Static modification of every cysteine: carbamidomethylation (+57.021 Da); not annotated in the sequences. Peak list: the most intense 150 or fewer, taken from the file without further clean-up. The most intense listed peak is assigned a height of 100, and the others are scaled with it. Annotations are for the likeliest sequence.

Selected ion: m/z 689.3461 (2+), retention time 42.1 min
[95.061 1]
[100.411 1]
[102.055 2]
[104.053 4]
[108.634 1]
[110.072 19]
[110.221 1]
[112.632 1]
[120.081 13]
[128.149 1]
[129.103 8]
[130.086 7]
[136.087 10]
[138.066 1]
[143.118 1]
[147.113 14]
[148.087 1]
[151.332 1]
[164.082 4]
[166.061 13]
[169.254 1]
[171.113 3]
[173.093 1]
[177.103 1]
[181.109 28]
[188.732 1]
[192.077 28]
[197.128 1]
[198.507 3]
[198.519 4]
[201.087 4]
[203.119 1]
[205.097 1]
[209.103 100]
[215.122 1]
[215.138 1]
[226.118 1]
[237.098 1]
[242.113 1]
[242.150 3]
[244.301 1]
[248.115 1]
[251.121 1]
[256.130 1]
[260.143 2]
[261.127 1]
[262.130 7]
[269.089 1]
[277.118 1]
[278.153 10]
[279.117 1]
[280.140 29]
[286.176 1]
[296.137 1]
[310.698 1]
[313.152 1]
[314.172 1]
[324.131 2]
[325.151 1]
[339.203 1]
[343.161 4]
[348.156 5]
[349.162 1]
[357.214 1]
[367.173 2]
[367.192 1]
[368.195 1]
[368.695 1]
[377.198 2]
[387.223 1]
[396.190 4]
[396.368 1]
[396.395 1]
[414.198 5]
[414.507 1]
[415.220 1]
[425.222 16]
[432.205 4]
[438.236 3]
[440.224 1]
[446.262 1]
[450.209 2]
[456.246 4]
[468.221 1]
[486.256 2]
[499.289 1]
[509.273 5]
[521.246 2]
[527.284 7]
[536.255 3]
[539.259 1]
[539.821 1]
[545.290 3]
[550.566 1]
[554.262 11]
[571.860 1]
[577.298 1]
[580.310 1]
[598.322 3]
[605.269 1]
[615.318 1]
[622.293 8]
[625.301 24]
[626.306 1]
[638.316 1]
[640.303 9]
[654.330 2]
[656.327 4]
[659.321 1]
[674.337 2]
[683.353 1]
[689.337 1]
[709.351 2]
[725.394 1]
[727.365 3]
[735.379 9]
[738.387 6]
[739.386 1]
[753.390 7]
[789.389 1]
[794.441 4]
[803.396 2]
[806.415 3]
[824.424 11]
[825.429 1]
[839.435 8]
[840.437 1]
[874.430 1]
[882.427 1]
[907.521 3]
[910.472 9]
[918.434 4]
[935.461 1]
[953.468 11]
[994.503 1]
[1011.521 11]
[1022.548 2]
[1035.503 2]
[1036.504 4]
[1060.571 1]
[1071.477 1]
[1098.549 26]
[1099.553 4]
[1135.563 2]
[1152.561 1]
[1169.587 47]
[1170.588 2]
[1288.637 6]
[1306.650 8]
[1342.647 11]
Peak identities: 147.113 -> y1; 278.153 -> y2; 425.222 -> y3; 554.262 -> y4; 625.301 -> y5; 738.387 -> y6; 839.435 -> y7; 910.472 -> y8; 1011.521 -> y9; 1098.549 -> y10; 1169.587 -> y11; 1306.650 -> y12; 209.103 -> b2; 280.140 -> b3; 367.173 -> b4; 468.221 -> b5; 539.259 -> b6; 640.303 -> b7; 753.390 -> b8; 377.198 -> b8++; 824.424 -> b9; 953.468 -> b10; 129.103 -> y1-H2O; 130.086 -> y1-NH3; 260.143 -> y2-H2O; 261.127 -> y2-NH3; 536.255 -> y4-H2O; 1152.561 -> y11-NH3; 1288.637 -> y12-H2O; 262.130 -> b3-H2O; 450.209 -> b5-H2O; 521.246 -> b6-H2O; 622.293 -> b7-H2O; 735.379 -> b8-H2O; 806.415 -> b9-H2O; 935.461 -> b10-H2O; 181.109 -> a2; 440.224 -> a5; 725.394 -> a8; 173.093 -> internal-TA; 197.128 -> internal-TI-H2O; 201.087 -> internal-AE; 215.138 -> internal-TI; 251.121 -> internal-FM-CO; 277.118 -> internal-EF; 279.117 -> internal-FM; 286.176 -> internal-ATI; 296.137 -> internal-HAS; 314.172 -> internal-IAE; 348.156 -> internal-AEF; 357.214 -> internal-ATIA; 387.223 -> internal-TATI; 415.220 -> internal-TIAE; 102.055 -> Imm-E; 104.053 -> Imm-M; 110.072 -> Imm-H; 120.081 -> Imm-F; 349.162 -> internal-AEF 13C; 626.306 -> y5 13C; 739.386 -> y6 13C; 825.429 -> b9 13C; 840.437 -> y7 13C; 1099.553 -> y10 13C; 1170.588 -> y11 13C
Peptide matches:
1) AHASTATIAEFMK 0.99
Molecular formula: C60H96N16O19S; Mass error: +1.3 ppm; Matched intensity: 72%; Bonds covered: 12 of 12; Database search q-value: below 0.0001; Source protein: Phosphoglycerate kinase (pgk, A0A0B7GTT2); Position in protein: 174-186; Precursor neutral mass: 1376.678 Da; Residues the ladder does not order: none

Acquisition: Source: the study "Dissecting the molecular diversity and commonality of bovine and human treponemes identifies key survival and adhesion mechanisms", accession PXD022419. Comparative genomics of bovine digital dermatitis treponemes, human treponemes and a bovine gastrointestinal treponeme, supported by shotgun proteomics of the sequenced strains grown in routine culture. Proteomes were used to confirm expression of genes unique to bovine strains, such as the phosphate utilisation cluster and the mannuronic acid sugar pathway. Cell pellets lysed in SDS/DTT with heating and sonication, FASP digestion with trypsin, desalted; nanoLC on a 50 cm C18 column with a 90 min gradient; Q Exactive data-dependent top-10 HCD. Sample conditions: organism: Treponema phagedenis; material: cell pellet. Peptides were generated by digestion with trypsin. Instrument | Q Exactive.